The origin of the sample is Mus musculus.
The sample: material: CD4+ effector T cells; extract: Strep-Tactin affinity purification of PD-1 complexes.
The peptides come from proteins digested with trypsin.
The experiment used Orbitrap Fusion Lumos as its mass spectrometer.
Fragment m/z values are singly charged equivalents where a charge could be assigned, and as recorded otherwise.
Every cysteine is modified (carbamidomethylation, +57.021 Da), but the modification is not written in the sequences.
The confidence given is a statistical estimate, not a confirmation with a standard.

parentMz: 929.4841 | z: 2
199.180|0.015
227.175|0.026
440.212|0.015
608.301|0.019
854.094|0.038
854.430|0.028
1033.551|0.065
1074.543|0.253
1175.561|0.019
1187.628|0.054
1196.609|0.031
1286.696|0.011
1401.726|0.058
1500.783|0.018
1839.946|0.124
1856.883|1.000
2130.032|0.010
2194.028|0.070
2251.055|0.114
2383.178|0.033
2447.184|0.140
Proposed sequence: QTQVS(+27.99)VLPEGGETPLFK [low]
Ions assigned: 1074.543 is y10, 1187.628 is y11 +L, 1286.696 is y12 +V, 1401.726 is y13 +S(+27.99), 1500.783 is y14 +V, 440.212 is b4-NH3